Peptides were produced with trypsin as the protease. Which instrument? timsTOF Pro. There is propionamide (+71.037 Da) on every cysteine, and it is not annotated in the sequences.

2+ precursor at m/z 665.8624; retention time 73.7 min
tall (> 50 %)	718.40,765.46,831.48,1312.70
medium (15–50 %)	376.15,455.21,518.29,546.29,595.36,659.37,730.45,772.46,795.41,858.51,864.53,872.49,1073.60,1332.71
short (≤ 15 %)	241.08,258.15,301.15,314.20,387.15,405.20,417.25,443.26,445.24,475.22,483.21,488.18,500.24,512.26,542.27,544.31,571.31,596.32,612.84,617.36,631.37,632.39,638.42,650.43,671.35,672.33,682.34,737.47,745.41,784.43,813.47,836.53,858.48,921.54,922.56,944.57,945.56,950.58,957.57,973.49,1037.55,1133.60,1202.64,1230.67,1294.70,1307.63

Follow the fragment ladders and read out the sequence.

A neutral mass of 1329.710 Da follows from the precursor at m/z 665.8624 with charge 2+.

y series, read from the C-terminus, beginning at water plus a proton (19.018):
y? 405.20: +386.18 = a gap, not read here
y? 518.29: +113.09 = L/I
y? 631.37: +113.08 = L/I
y? 718.40: +87.03 = S
y? 831.48: +113.08 = L/I
y? 944.57: +113.09 = L/I
y? 1073.60: +129.03 = E
y? 1202.64: +129.04 = E
The whole peptide (MH+) lies 128.08 above the last y ion, matching Q

b ions read from the N-terminal end; the starting point is a proton (1.007):
b? 387.15: +386.14 = a gap, not read here
b? 500.24: +113.09 = L/I

Together the steps give QEELLSLL[gap 386.18], with each open stretch written as its mass. Any L could be I.

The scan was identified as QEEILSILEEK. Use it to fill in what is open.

386.18 = EEK (calculated 386.180)
Peptide mass: 1329.703 Da (calculated).

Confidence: 0.99
Explained peaks: 405.20 is y(3) +EEK, 518.29 is y(4) +L, 631.37 is y(5) +I, 718.40 is y(6) +S, 831.48 is y(7) +L, 944.57 is y(8) +I, 1073.60 is y(9) +E, 1202.64 is y(10) +E, 387.15 is b(3) +QEE, 500.24 is b(4) +I, 258.15 is y(2)-H2O, 813.47 is y(7)-H2O, 241.08 is b(2)-NH3, 483.21 is b(4)-NH3, 682.34 is b(6)-H2O, 795.41 is b(7)-H2O, 1037.55 is b(9)-H2O